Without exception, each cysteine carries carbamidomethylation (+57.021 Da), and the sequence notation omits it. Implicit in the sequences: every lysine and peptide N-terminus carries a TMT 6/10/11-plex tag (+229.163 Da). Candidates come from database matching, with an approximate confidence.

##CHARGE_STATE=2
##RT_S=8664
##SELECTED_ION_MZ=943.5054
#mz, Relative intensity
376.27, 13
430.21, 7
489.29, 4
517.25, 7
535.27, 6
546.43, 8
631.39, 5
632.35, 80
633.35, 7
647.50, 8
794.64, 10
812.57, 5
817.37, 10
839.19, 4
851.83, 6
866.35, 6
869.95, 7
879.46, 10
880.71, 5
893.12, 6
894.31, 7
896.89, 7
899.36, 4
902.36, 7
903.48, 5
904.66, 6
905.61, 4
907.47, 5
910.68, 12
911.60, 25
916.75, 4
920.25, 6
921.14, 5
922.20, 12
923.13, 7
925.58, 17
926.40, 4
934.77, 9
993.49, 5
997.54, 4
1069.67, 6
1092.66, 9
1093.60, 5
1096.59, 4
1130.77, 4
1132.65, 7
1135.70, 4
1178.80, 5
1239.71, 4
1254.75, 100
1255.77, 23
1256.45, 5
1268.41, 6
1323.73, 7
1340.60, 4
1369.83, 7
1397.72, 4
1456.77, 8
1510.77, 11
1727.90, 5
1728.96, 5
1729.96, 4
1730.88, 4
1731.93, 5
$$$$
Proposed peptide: AESDGQFQFTGIK
Assignment confidence: very high
PTMs: only the fixed ones; Calculated monoisotopic mass: 1884.9987 Da; Error: -1.3 ppm; Intensity explained: 57%; Backbone bonds with an ion: 9 of 12; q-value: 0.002; From protein: ATP synthase F(0) complex subunit k, mitochondrial (Atp5mk, Q78IK2); Protein's organism: Mus musculus; Residues whose order the peaks leave open: A1-E2, G5-Q6, F7-Q8
Assignments: 376.27 y1 | 430.21 b2 | 517.25 b3 | 546.43 y3 | 632.35 b4 | 633.35 b4 M+1 | 647.50 y4 | 794.64 y5 | 817.37 b6 | 904.66 y6-H2O | 934.77 precursor-H2O 2+ | 1069.67 y7 | 1092.66 b8 | 1093.60 b8 M+1 | 1239.71 b9 | 1254.75 y9 | 1255.77 y9 M+1 | 1323.73 b10-NH3 | 1340.60 b10 | 1369.83 y10 | 1397.72 b11 | 1456.77 y11 | 1510.77 b12

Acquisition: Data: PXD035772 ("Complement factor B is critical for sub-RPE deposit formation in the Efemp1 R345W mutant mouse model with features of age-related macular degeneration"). The sample was taken from Mus musculus. The proteins underwent trypsin digestion. Fragmentation was carried out by CID, with Orbitrap Fusion Lumos as the instrument. Low-resolution MS/MS; allow 0.5 m/z on fragment masses.